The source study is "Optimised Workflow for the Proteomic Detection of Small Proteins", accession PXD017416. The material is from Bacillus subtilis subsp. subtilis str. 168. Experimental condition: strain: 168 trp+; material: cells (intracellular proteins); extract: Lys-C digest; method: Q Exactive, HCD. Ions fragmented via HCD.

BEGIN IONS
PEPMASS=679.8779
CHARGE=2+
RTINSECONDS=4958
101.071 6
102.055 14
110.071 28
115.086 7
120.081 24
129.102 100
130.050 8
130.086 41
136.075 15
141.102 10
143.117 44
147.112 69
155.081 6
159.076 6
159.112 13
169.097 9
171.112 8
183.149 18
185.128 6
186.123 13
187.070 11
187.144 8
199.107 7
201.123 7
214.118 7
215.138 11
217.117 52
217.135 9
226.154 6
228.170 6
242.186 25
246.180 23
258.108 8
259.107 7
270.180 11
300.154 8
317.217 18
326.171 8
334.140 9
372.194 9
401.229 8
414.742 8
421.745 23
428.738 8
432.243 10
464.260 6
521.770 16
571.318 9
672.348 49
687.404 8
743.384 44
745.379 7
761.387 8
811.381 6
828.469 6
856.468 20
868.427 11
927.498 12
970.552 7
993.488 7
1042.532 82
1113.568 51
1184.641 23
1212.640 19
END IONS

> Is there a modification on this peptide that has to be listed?
The answer is no.

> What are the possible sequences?
#1 MLRGVDALADAVK (prob. 99%)

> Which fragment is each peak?
  129.10 y1-H2O
  130.09 y1-NH3
  143.12 AV-CO internal
  147.11 y1
  159.08 DA-CO internal
  171.11 AV internal
  185.13 AL internal
  187.07 DA internal
  217.14 a2
  228.17 y2-H2O
  246.18 y2
  258.11 ADA internal
  300.15 DAL internal
  317.22 y3
  372.19 b7 2+
  401.23 b3
  428.74 b8 2+
  432.24 y4
  464.26 b9 2+
  521.77 b10 2+
  672.35 b6
  687.40 y7
  743.38 b7
  828.47 a8
  856.47 b8
  927.50 b9
  1042.53 b10
  1113.57 b11
  1184.64 a12
  1212.64 b12

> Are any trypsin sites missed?
Yes, 1: after R3.